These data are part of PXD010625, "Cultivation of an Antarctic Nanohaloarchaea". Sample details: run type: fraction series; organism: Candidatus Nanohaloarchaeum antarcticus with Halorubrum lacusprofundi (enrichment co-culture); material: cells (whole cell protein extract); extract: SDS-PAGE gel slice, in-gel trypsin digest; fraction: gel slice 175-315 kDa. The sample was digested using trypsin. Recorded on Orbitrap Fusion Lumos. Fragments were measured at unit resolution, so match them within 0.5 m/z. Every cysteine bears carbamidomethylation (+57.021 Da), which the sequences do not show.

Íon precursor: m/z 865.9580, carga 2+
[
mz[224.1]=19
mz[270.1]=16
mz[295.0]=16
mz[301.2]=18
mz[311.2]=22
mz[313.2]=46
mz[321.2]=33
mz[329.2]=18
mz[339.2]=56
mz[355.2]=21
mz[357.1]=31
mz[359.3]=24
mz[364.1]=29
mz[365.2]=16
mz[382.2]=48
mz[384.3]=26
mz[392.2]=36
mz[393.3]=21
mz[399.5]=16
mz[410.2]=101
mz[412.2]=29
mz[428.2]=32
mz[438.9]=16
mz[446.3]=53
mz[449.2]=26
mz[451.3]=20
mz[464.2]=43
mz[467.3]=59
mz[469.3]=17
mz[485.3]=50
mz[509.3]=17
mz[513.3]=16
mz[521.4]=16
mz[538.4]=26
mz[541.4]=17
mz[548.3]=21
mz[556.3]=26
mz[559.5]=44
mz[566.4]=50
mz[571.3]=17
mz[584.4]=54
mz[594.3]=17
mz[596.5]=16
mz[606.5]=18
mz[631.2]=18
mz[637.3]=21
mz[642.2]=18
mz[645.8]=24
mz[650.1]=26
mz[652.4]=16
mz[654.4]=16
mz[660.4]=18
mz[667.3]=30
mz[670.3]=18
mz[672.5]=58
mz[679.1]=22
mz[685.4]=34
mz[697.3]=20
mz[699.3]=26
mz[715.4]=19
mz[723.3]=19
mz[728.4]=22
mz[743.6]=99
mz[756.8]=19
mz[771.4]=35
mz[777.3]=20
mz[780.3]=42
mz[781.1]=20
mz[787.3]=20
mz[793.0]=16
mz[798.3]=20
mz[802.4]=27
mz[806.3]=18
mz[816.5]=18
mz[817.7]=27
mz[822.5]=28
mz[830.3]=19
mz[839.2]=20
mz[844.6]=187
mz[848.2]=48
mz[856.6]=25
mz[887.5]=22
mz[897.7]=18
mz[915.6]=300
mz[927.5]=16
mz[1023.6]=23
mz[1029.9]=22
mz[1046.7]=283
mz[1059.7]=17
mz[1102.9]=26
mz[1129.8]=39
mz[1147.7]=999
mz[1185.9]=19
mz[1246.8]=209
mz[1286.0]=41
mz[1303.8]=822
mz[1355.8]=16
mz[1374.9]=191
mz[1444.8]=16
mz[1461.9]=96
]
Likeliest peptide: DGPSAGVTMATALLSLAR [99%]
Modified residues: none
Molecular formula: C73H127N21O25S
Bond coverage: 13 of 17
Neutral mass: 1729.901 Da
Residues the ladder does not order: D1-P3, L16-R18
Marked peaks: 339.2 is b4-H2O, 357.1 is b4, 359.3 is y3, 410.2 is b5-H2O, 428.2 is b5, 446.3 is y4, 467.3 is b6-H2O, 485.3 is b6, 556.3 is a7, 559.5 is y5, 566.4 is b7-H2O, 584.4 is b7, 667.3 is b8-H2O, 672.5 is y6, 685.4 is b8, 743.6 is y7, 844.6 is y8, 887.5 is b10, 915.6 is y9, 1046.7 is y10, 1147.7 is y11, 1246.8 is y12, 1303.8 is y13, 1374.9 is y14, 1461.9 is y15